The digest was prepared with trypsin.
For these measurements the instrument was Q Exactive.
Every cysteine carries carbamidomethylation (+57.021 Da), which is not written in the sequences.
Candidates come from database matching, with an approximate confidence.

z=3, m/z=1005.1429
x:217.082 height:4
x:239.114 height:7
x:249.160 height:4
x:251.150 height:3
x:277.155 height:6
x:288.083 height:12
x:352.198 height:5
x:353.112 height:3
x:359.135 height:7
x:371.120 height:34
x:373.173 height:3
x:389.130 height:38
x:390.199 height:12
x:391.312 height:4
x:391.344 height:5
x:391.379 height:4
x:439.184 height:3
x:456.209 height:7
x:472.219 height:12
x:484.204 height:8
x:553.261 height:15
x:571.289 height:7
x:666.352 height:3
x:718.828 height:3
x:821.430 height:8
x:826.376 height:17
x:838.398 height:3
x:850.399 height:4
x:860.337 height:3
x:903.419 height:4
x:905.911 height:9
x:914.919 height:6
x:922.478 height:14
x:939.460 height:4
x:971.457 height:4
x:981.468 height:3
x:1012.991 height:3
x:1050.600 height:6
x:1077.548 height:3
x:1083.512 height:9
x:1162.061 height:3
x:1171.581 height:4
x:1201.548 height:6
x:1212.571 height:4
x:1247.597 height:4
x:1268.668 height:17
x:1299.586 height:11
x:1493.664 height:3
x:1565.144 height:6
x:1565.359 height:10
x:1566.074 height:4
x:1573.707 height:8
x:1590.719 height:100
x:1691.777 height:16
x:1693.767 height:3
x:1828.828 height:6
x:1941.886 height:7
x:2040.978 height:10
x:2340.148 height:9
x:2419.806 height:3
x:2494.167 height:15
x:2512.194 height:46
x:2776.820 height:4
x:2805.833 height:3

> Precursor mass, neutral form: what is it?
That works out to 3012.407 Da: (m/z − 1.00728) × 3.

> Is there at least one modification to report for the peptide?
No reportable modification.

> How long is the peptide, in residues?
Its length is 27 residues.

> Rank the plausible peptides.
DGDTIGDWLVIHTPGHSEGSICLYNEK
Confidence: 99%

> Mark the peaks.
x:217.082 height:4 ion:internal DT
x:239.114 height:7 ion:internal HT
x:249.160 height:4 ion:internal LY-CO
x:251.150 height:3 ion:internal IH
x:277.155 height:6 ion:internal LY
x:288.083 height:12 ion:b3
x:352.198 height:5 ion:internal IHT
x:353.112 height:3 ion:?
x:359.135 height:7 ion:internal GDW
x:371.120 height:34 ion:b4-H2O
x:373.173 height:3 ion:y3-NH3
x:389.130 height:38 ion:b4
x:390.199 height:12 ion:y3
x:391.312 height:4 ion:?
x:391.344 height:5 ion:?
x:391.379 height:4 ion:?
x:439.184 height:3 ion:?
x:456.209 height:7 ion:?
x:472.219 height:12 ion:internal IGDW
x:484.204 height:8 ion:b5-H2O
x:553.261 height:15 ion:y4
x:571.289 height:7 ion:?
x:666.352 height:3 ion:y5
x:718.828 height:3 ion:y12^2
x:821.430 height:8 ion:?
x:826.376 height:17 ion:y6
x:838.398 height:3 ion:?
x:850.399 height:4 ion:?
x:860.337 height:3 ion:b8
x:903.419 height:4 ion:?
x:905.911 height:9 ion:y16-H2O^2
x:914.919 height:6 ion:y16^2
x:922.478 height:14 ion:?
x:939.460 height:4 ion:y7
x:971.457 height:4 ion:y17^2
x:981.468 height:3 ion:?
x:1012.991 height:3 ion:?
x:1050.600 height:6 ion:?
x:1077.548 height:3 ion:?
x:1083.512 height:9 ion:y9
x:1162.061 height:3 ion:y20-NH3^2
x:1171.581 height:4 ion:?
x:1201.548 height:6 ion:?
x:1212.571 height:4 ion:?
x:1247.597 height:4 ion:y22-H2O^2
x:1268.668 height:17 ion:?
x:1299.586 height:11 ion:y11
x:1493.664 height:3 ion:y13
x:1565.144 height:6 ion:?
x:1565.359 height:10 ion:?
x:1566.074 height:4 ion:?
x:1573.707 height:8 ion:y14-NH3
x:1590.719 height:100 ion:y14
x:1691.777 height:16 ion:y15
x:1693.767 height:3 ion:?
x:1828.828 height:6 ion:y16
x:1941.886 height:7 ion:?
x:2040.978 height:10 ion:y18
x:2340.148 height:9 ion:y20
x:2419.806 height:3 ion:?
x:2494.167 height:15 ion:y22-H2O
x:2512.194 height:46 ion:y22
x:2776.820 height:4 ion:?
x:2805.833 height:3 ion:?

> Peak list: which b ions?
b3, b4 and b8.

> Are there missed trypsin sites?
No.

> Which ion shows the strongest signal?
The ion at m/z 1590.719 is y14, corresponding to the last 14 residues (PGHSEGSICLYNEK), charge 1+.

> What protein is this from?
MBL fold metallo-hydrolase (FUT82_05405, A0A0B7GX52, Treponema phagedenis), residues 123 to 149.